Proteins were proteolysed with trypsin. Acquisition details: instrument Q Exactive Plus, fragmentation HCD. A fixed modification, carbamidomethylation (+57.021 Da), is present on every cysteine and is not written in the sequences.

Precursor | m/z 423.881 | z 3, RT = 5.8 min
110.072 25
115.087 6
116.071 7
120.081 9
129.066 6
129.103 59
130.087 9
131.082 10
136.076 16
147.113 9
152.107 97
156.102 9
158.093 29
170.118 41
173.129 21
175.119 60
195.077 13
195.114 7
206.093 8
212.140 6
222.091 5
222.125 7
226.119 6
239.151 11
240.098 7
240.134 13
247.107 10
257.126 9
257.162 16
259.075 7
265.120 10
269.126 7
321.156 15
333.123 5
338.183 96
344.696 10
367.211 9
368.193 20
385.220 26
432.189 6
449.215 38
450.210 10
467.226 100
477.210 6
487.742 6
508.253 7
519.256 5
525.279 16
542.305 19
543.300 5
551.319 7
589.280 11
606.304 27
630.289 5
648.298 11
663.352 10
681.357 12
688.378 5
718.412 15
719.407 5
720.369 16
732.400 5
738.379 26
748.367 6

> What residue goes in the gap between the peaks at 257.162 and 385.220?
The gap equals 128.058 and corresponds to glutamine (Q), which has a residue mass of 128.059.

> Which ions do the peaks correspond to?
175.12 is y1, 338.18 is y2, 467.23 is y3, 681.36 is y4, 738.38 is y5, 257.16 is b2, 385.22 is b3, 589.28 is b5, 158.09 is y1-17, 321.16 is y2-17, 449.22 is y3-18, 663.35 is y4-18, 720.37 is y5-18, 239.15 is b2-18, 240.13 is b2-17, 367.21 is b3-18, 368.19 is b3-17, 525.28 is b5-64, 257.13 is internal-QQ, 333.12 is internal-QM[Oxidation]G, 136.08 is imm. Y

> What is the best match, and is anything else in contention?
KQQM[Oxidation]GK[hydroxyisobutyryl]EYR - 90%

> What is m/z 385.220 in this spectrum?
The annotation at m/z 385.220 is b3, which stands for the first 3 residues (KQQ), charge 1+.

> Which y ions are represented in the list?
y1, y2, y3, y4 and y5.